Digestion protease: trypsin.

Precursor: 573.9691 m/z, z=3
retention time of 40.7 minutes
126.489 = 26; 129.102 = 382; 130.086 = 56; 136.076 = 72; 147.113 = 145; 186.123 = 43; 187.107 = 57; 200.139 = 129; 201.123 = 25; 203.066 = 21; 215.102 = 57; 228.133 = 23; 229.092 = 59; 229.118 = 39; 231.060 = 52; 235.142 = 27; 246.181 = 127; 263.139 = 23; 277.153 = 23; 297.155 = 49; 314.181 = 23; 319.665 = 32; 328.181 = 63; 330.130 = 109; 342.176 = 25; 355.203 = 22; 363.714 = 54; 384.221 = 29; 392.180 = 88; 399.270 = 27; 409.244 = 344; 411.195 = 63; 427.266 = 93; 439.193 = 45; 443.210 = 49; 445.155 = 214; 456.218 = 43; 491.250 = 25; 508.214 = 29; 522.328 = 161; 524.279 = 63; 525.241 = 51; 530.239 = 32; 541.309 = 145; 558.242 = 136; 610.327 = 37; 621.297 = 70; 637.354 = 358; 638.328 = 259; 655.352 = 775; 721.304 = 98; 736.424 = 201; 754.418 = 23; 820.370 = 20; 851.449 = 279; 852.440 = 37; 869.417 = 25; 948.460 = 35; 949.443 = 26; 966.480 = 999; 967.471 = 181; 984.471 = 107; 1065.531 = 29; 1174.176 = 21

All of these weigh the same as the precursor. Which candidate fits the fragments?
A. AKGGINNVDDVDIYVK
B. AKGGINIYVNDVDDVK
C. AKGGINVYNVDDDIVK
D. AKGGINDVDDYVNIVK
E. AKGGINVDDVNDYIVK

A
The b and y ion matches total 16 for A, 6 for B, 6 for C, 6 for D and 8 for E.

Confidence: very high
Fragment ions:
129.102	y1-H2O
130.086	y1-NH3
136.076	imm Y
147.113	y1
186.123	KG internal
187.107	VD-CO internal
200.139	b2
201.123	DI-CO internal
203.066	DD-CO internal
215.102	VD internal
228.133	IN internal
229.092	NN internal
229.118	DI internal
231.060	DD internal
235.142	YV-CO internal
246.181	y2
263.139	YV internal
277.153	IY internal
297.155	b4-NH3
314.181	b4
319.665	b7-NH3^2
328.181	b7^2
330.130	VDD internal
342.176	INN internal
392.180	DIY internal
399.270	a5
409.244	y3
427.266	b5
443.210	DVDI internal
445.155	DDVD internal
491.250	VDIY internal
522.328	y4
524.279	b6-NH3
541.309	b6
637.354	y5
638.328	b7-NH3
655.352	b7
736.424	y6
754.418	b8
851.449	y7
948.460	y8-H2O
949.443	y8-NH3
966.480	y8
984.471	b10